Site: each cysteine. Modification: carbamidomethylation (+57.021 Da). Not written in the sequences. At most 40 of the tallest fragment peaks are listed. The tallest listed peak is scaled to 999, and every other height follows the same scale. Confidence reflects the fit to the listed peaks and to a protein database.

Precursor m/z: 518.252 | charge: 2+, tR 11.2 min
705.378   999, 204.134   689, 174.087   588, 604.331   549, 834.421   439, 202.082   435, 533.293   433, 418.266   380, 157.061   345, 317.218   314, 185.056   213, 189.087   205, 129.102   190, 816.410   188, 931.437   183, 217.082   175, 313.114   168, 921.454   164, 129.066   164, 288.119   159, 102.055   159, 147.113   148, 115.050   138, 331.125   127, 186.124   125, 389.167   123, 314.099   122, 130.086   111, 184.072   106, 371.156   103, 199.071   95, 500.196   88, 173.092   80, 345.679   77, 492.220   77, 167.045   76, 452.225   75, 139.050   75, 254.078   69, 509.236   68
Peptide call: NSETADTLGK - almost certain
Calculated monoisotopic mass: 1034.4880 Da
Backbone bonds with an ion: 9 of 9
Precursor neutral mass: 1034.489 Da
Stretches of unproven order: none
Annotated peaks:
705.378   999 = y7, 204.134   689 = y2, 174.087   588 = a2, 604.331   549 = y6, 834.421   439 = y8, 202.082   435 = b2, 533.293   433 = y5, 418.266   380 = y4, 157.061   345 = ?, 317.218   314 = y3, 185.056   213 = b2-NH3, 189.087   205 = SE-CO internal, 129.102   190 = y1-H2O, 816.410   188 = y8-H2O, 931.437   183 = ?, 217.082   175 = SE internal, 313.114   168 = b3-H2O, 921.454   164 = y9, 129.066   164 = ?, 288.119   159 = TAD internal, 102.055   159 = Imm-E, 147.113   148 = y1, 115.050   138 = ?, 331.125   127 = b3, 186.124   125 = y2-H2O, 389.167   123 = SETA internal, 314.099   122 = b3-NH3, 130.086   111 = y1-NH3, 184.072   106 = b2-H2O, 371.156   103 = ?, 199.071   95 = SE-H2O internal, 500.196   88 = ?, 173.092   80 = TA internal, 345.679   77 = ?, 492.220   77 = ?, 167.045   76 = ?, 452.225   75 = y9-H2O++, 139.050   75 = ?, 254.078   69 = ?, 509.236   68 = ?

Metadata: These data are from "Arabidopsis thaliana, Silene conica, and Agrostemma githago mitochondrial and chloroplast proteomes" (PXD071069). Sample conditions: organism: Arabidopsis thaliana; strain: Col-0; material: purified chloroplasts from rosette leaves; time: about 9 weeks after sowing; medium: potting mix, short day (10 h light); extract: PreOmics iST lysis, S-trap tryptic digest. The peptides result from digestion with trypsin. Tandem mass spectra were obtained on Q Exactive HF by means of HCD fragmentation.